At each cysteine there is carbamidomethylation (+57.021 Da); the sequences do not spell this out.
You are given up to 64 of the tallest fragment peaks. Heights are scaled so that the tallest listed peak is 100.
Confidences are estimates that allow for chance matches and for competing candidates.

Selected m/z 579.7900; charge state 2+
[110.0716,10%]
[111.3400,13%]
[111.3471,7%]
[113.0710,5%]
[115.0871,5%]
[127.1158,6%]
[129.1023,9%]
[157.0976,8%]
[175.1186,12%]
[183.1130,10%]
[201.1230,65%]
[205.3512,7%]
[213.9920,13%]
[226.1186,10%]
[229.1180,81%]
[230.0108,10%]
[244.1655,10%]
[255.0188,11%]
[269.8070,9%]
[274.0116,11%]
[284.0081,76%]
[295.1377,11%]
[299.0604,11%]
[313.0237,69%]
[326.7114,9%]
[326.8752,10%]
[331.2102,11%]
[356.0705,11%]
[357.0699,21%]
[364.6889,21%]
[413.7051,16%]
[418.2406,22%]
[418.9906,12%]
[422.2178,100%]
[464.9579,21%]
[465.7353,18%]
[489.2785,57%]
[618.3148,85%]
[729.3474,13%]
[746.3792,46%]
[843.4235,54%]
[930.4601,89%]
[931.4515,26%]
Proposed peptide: VESPQEASGVR [firm, 99%]
Theoretical neutral mass: 1157.5677 Da; Error: -1.9 ppm; Bonds covered: 8 of 10; Protein match: Developmental pluripotency-associated protein 4 (DPPA4, Q7L190); Species: Homo sapiens; Measured neutral mass: 1157.565 Da
Interpreted peaks:
[110.0716,10%] (unassigned)
[111.3400,13%] (unassigned)
[111.3471,7%] (unassigned)
[113.0710,5%] (unassigned)
[115.0871,5%] (unassigned)
[127.1158,6%] (unassigned)
[129.1023,9%] (GV-CO internal)
[157.0976,8%] (GV internal)
[175.1186,12%] (y(1))
[183.1130,10%] (unassigned)
[201.1230,65%] (a(2))
[205.3512,7%] (unassigned)
[213.9920,13%] (unassigned)
[226.1186,10%] (PQ internal)
[229.1180,81%] (b(2))
[230.0108,10%] (unassigned)
[244.1655,10%] (unassigned)
[255.0188,11%] (unassigned)
[269.8070,9%] (unassigned)
[274.0116,11%] (unassigned)
[284.0081,76%] (unassigned)
[295.1377,11%] (unassigned)
[299.0604,11%] (unassigned)
[313.0237,69%] (unassigned)
[326.7114,9%] (unassigned)
[326.8752,10%] (unassigned)
[331.2102,11%] (y(3))
[356.0705,11%] (unassigned)
[357.0699,21%] (unassigned)
[364.6889,21%] (y(7)-H2O^2+)
[413.7051,16%] (y(8)-NH3^2+)
[418.2406,22%] (y(4))
[418.9906,12%] (unassigned)
[422.2178,100%] (y(8)^2+)
[464.9579,21%] (unassigned)
[465.7353,18%] (y(9)^2+)
[489.2785,57%] (y(5))
[618.3148,85%] (y(6))
[729.3474,13%] (y(7)-NH3)
[746.3792,46%] (y(7))
[843.4235,54%] (y(8))
[930.4601,89%] (y(9))
[931.4515,26%] (unassigned)

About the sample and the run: The sample was taken from Homo sapiens. Which fragmentation method? HCD.